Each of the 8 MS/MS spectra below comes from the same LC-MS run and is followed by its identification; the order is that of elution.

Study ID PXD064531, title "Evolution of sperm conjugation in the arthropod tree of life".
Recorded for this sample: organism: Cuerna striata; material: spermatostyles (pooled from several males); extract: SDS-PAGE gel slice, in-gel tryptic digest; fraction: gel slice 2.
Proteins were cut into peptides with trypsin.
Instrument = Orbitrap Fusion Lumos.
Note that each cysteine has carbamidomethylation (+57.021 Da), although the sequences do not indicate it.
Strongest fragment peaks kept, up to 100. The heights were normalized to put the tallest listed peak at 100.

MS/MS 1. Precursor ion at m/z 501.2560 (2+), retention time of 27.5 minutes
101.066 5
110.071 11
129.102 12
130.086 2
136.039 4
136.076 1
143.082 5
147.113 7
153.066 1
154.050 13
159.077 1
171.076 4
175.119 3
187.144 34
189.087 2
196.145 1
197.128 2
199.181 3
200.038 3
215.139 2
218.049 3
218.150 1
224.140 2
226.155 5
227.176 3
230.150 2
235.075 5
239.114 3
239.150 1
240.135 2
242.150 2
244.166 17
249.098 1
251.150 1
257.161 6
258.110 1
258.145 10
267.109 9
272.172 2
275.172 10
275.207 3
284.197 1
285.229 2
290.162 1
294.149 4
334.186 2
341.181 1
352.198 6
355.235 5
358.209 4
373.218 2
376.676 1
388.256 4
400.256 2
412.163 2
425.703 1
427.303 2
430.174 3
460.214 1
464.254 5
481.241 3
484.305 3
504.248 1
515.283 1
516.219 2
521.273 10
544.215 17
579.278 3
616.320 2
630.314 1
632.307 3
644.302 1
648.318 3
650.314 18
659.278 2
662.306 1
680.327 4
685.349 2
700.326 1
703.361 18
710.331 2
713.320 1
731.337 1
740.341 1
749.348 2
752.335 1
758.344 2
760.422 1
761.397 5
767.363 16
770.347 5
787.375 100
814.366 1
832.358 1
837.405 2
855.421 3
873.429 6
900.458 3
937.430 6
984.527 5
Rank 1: TIHEYNPK, probability 0.99
Elemental formula: C45H68N12O14
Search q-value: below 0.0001
What each peak is: 110.071 [H immonium] | 129.102 [y1-H2O] | 130.086 [y1-NH3] | 136.076 [Y immonium] | 147.113 [y1] | 187.144 [a2] | 197.128 [b2-H2O] | 215.139 [b2] | 226.155 [y2-H2O] | 239.114 [internal-HE-CO] | 244.166 [y2] | 249.098 [internal-HE-H2O] | 251.150 [internal-IH] | 267.109 [internal-HE] | 334.186 [b3-H2O] | 341.181 [y3-NH3] | 352.198 [b3] | 358.209 [y3] | 412.163 [internal-HEY-H2O] | 430.174 [internal-HEY] | 481.241 [b4] | 504.248 [y4-NH3] | 521.273 [y4] | 544.215 [internal-HEYN] | 632.307 [y5-H2O] | 644.302 [b5] | 650.314 [y5] | 740.341 [b6-H2O] | 758.344 [b6] | 770.347 [y6-NH3] | 787.375 [y6] | 900.458 [y7]
Another precursor seems to contribute: SM[+15.9949]STDGLM[+15.9949]K/2 at m/z 501.22, with 235.075 [b2] | 294.149 [y2] | 464.254 [y4] | 579.278 [y5] | 680.327 [y6] | 767.363 [y7]

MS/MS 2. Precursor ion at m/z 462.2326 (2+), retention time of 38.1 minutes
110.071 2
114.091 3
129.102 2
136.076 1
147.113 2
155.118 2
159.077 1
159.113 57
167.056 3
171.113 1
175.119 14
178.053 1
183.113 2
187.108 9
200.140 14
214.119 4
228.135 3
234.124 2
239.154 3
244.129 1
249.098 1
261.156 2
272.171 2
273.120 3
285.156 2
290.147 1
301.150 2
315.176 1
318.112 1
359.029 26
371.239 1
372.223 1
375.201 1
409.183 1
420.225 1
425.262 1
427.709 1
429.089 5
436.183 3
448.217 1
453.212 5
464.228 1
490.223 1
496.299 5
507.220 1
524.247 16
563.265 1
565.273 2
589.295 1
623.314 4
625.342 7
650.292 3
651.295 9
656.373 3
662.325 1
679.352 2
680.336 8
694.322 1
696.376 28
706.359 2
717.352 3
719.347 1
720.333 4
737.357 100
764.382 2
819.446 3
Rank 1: SVGGVAYDR, probability 0.99
Elemental formula: C39H62N12O14
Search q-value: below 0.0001
What each peak is: 136.076 [Y immonium] | 159.113 [a2] | 171.113 [internal-VA] | 175.119 [y1] | 187.108 [b2] | 214.119 [internal-VGG] | 228.135 [internal-GVA] | 244.129 [b3] | 273.120 [y2-NH3] | 285.156 [internal-GGVA] | 290.147 [y2] | 301.150 [b4] | 436.183 [y3-NH3] | 453.212 [y3] | 507.220 [y4-NH3] | 524.247 [y4] | 623.314 [y5] | 662.325 [y6-H2O] | 680.336 [y6] | 719.347 [y7-H2O] | 720.333 [y7-NH3] | 737.357 [y7]

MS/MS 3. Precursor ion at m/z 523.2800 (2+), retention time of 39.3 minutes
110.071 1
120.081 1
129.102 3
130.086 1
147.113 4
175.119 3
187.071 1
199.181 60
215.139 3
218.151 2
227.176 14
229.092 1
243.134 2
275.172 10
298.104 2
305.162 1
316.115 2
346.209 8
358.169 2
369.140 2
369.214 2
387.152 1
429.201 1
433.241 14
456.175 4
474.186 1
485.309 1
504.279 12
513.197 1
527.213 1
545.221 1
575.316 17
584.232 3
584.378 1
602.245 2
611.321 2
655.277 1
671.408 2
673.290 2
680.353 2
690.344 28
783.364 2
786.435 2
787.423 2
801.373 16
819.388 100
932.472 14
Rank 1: LIEDAASAGAK, probability 0.99
Elemental formula: C44H76N12O17
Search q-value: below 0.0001
What each peak is: 129.102 [y1-H2O] | 130.086 [y1-NH3] | 147.113 [y1] | 187.071 [internal-DA] | 199.181 [a2] | 215.139 [internal-IE-CO] | 218.151 [y2] | 227.176 [b2] | 243.134 [internal-IE] | 275.172 [y3] | 298.104 [internal-EDA-H2O] | 316.115 [internal-EDA] | 346.209 [y4] | 387.152 [internal-EDAA] | 429.201 [internal-IEDA] | 433.241 [y5] | 504.279 [y6] | 575.316 [y7] | 690.344 [y8] | 801.373 [y9-H2O] | 819.388 [y9] | 932.472 [y10]

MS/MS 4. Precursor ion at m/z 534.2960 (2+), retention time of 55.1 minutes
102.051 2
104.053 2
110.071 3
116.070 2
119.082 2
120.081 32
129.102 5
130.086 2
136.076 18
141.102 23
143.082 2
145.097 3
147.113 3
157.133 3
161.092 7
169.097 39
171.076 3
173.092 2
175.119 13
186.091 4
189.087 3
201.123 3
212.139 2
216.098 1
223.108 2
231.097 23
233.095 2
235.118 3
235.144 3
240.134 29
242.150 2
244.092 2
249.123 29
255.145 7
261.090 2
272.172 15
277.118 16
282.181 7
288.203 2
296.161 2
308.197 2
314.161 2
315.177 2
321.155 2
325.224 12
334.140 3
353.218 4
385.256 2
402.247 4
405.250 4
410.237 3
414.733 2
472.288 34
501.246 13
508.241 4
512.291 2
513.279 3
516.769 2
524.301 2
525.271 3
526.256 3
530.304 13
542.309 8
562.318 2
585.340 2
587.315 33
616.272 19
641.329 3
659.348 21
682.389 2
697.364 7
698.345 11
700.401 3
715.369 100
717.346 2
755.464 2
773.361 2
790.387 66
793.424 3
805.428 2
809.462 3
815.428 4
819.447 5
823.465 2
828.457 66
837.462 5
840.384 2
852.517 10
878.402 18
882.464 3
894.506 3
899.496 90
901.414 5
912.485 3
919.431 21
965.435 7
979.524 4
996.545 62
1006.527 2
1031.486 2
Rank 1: APAIQDSIPR, probability 0.99
Elemental formula: C46H78N14O15
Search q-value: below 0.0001
What each peak is: 141.102 [a2] | 169.097 [b2] | 175.119 [y1] | 201.123 [internal-SI] | 212.139 [a3] | 216.098 [internal-QD-CO] | 240.134 [b3] | 242.150 [internal-IQ] | 244.092 [internal-QD] | 255.145 [y2-NH3] | 272.172 [y2] | 282.181 [internal-PAI] | 325.224 [a4] | 353.218 [b4] | 385.256 [y3] | 410.237 [internal-PAIQ] | 414.733 [y7²⁺] | 472.288 [y4] | 525.271 [internal-PAIQD] | 587.315 [y5] | 697.364 [y6-H2O] | 698.345 [y6-NH3] | 715.369 [y6] | 828.457 [y7] | 882.464 [y8-NH3] | 899.496 [y8] | 979.524 [y9-NH3] | 996.545 [y9]
Another precursor seems to contribute: FEMEQNLR/2 at m/z 533.75, with 277.118 [b2] | 288.203 [y2] | 402.247 [y3] | 530.304 [y4] | 659.348 [y5] | 790.387 [y6] | 919.431 [y7]

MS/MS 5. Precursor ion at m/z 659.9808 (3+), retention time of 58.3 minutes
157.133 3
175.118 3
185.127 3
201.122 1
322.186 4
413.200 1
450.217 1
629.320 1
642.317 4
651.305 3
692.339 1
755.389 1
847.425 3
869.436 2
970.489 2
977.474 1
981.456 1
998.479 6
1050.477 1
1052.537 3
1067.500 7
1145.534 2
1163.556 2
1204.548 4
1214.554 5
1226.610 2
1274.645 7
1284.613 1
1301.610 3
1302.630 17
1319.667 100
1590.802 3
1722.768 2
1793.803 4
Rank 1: ALAYEEPHGYSSVGENVR, probability 0.90
Elemental formula: C86H128N24O30
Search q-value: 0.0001
What each peak is: 157.133 [a2] | 175.118 [y1] | 185.127 [b2] | 642.317 [y12-H2O²⁺] | 651.305 [y12²⁺] | 847.425 [y8] | 1050.477 [y10-NH3] | 1067.500 [y10] | 1204.548 [y11] | 1284.613 [y12-NH3] | 1301.610 [y12] | 1722.768 [y15] | 1793.803 [y16]

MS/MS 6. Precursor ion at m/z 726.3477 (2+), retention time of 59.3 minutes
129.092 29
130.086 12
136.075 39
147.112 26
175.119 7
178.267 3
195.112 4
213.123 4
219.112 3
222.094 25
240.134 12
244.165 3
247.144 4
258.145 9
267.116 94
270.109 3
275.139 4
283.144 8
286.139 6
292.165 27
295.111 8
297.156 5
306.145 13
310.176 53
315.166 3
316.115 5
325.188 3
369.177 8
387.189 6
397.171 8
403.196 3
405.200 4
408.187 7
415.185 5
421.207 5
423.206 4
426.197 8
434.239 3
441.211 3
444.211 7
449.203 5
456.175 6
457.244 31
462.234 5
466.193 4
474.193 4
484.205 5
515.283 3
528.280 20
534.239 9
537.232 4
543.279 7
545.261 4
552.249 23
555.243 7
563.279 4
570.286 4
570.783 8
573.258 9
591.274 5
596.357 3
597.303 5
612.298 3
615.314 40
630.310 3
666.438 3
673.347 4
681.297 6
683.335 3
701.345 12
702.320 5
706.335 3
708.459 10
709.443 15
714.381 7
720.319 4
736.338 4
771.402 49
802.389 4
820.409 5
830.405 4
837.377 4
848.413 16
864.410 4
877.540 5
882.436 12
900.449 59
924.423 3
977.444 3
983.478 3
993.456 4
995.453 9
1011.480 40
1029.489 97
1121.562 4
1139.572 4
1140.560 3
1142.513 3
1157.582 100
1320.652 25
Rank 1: MYKEEGVSAFYK, probability 0.99
Elemental formula: C67H98N14O20S
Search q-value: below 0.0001
What each peak is: 130.086 [y1-NH3] | 136.075 [Y immonium] | 147.112 [y1] | 219.112 [internal-AF] | 240.134 [internal-KE-H2O] | 258.145 [internal-KE] | 267.116 [a2] | 286.139 [internal-EGV] | 292.165 [y2-H2O] | 295.111 [b2] | 306.145 [internal-SAF] | 310.176 [y2] | 315.166 [internal-GVSA] | 316.115 [internal-EEG] | 369.177 [internal-KEE-H2O] | 387.189 [internal-KEE] | 403.196 [internal-YKE-H2O] | 405.200 [b3-H2O] | 415.185 [internal-EEGV] | 421.207 [internal-YKE] | 423.206 [b3] | 444.211 [internal-KEEG] | 457.244 [y3] | 528.280 [y4] | 534.239 [b4-H2O] | 552.249 [b4] | 570.286 [y10-H2O²⁺] | 570.783 [y10-NH3²⁺] | 597.303 [y5-H2O] | 615.314 [y5] | 681.297 [b5] | 714.381 [y6] | 771.402 [y7] | 837.377 [b7] | 882.436 [y8-H2O] | 900.449 [y8] | 924.423 [b8] | 977.444 [b9-H2O] | 995.453 [b9] | 1011.480 [y9-H2O] | 1029.489 [y9] | 1139.572 [y10-H2O] | 1140.560 [y10-NH3] | 1142.513 [b10] | 1157.582 [y10] | 1320.652 [y11]

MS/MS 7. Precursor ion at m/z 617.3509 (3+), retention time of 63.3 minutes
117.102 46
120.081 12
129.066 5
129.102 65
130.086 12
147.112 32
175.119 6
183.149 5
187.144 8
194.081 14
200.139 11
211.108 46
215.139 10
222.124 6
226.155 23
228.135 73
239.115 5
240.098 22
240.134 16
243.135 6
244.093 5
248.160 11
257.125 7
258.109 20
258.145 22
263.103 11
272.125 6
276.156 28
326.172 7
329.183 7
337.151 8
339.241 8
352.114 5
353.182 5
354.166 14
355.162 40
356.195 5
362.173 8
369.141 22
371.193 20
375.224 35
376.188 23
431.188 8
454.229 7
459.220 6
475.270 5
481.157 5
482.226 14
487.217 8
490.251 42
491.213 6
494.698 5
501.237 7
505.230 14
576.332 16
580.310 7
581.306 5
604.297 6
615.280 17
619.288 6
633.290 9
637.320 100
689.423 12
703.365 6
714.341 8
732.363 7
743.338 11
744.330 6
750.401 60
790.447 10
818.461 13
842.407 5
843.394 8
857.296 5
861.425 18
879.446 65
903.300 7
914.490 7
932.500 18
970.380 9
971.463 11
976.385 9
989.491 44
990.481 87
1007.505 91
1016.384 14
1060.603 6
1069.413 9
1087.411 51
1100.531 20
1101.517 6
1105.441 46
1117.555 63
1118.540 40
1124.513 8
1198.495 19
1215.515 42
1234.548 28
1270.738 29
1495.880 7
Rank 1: [-17.0265]-QKDPKPLKNEITNLTK, probability 0.90
Elemental formula: C82H140N22O26
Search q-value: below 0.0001
What each peak is: 129.102 [y1-H2O] | 130.086 [y1-NH3] | 147.112 [y1] | 222.124 [b2-H2O] | 240.134 [b2] | 248.160 [y2] | 337.151 [b3-H2O] | 355.162 [b3] | 576.332 [y5] | 580.310 [b5] | 689.423 [y6] | 790.447 [b7] | 818.461 [y7] | 914.490 [y8-H2O] | 932.500 [y8] | 1060.603 [y9] | 1270.738 [y11] | 1495.880 [y13]
Another precursor seems to contribute: VQQEIFDVEK/2 at m/z 617.82, with 228.135 [b2] | 276.156 [y2] | 356.195 [b3] | 375.224 [y3] | 490.251 [y4] | 637.320 [y5] | 750.401 [y6] | 879.446 [y7] | 1007.505 [y8]

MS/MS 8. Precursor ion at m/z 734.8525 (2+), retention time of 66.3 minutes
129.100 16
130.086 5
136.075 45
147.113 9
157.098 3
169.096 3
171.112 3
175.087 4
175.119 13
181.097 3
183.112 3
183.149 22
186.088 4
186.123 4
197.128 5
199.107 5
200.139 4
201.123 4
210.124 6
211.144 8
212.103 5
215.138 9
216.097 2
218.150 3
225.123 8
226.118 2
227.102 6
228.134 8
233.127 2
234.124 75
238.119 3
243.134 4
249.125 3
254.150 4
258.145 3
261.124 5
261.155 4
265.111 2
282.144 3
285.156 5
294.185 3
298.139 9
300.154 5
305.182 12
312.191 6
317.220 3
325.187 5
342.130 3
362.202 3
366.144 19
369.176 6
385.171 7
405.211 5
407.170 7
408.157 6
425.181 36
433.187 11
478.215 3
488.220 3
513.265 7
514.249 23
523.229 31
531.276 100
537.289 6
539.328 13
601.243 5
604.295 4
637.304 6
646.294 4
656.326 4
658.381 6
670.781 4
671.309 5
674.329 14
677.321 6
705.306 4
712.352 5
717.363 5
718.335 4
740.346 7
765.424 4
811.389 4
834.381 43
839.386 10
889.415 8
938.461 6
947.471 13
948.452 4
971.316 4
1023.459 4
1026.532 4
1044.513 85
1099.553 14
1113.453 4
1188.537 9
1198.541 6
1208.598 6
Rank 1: NFYPITSDPEASK, probability 0.98
Elemental formula: C66H97N15O23
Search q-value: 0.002
What each peak is: 129.100 [y1-H2O] | 130.086 [y1-NH3] | 136.075 [Y immonium] | 147.113 [y1] | 183.149 [internal-PI-CO] | 197.128 [internal-IT-H2O] | 199.107 [internal-PE-CO] | 211.144 [internal-PI] | 215.138 [internal-IT] | 227.102 [internal-PE] | 233.127 [internal-YP-CO] | 234.124 [a2] | 261.124 [internal-YP] | 298.139 [internal-PEA] | 305.182 [y3] | 312.191 [internal-PIT] | 342.130 [internal-DPE] | 385.171 [internal-PEAS] | 407.170 [b3-H2O] | 408.157 [b3-NH3] | 425.181 [b3] | 513.265 [y5-H2O] | 514.249 [y5-NH3] | 531.276 [y5] | 604.295 [y11²⁺] | 834.381 [y8] | 947.471 [y9] | 1044.513 [y10]
Another precursor seems to contribute: ELGAPLNTPVTDDK/2 at m/z 735.38, with 243.134 [b2] | 300.154 [b3] | 478.215 [y4] | 674.329 [y6] | 1099.553 [y10]